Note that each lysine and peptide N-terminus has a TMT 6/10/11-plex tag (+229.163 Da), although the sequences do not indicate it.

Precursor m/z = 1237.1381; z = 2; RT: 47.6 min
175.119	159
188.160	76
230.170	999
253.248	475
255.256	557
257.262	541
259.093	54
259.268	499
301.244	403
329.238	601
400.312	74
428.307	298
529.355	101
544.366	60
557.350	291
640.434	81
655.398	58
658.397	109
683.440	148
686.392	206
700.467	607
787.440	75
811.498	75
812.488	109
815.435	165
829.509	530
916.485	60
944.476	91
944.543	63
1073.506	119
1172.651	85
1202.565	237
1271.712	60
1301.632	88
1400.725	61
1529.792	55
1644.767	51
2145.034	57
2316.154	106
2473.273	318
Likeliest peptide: VVEEEEEEVVEDEPGKR[Methyl]
Probability correct: 0.30
Lower-ranked matches: nothing close
Neutral mass: 2472.262 Da
Fragment assignments:
- 700.467: y4+
- 829.509: y5+
- 944.543: y6+
- 1172.651: y8+
- 1271.712: y9+
- 1529.792: y11+
- 2145.034: y16+
- 329.238: b1+
- 428.307: b2+
- 557.350: b3+
- 686.392: b4+
- 815.435: b5+
- 944.476: b6+
- 1202.565: b8+
- 1301.632: b9+
- 1644.767: b12+
- 683.440: y4-NH3+
- 811.498: y5-H2O+
- 812.488: y5-NH3+
- 301.244: a1+
- 400.312: a2+
- 529.355: a3+
- 658.397: a4+
- 787.440: a5+
- 916.485: a6+
- 2473.273: parent+
- 259.093: int. EE
- 230.170: cleaved tag

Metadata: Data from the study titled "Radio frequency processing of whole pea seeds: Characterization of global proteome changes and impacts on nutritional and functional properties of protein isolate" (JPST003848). Source organism: Lathyrus oleraceus subsp. oleraceus. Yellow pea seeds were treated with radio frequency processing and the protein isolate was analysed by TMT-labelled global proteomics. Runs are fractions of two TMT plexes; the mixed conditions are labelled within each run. The sample: material: seed protein isolate. Digested with trypsin. The instrument in this experiment was Q Exactive.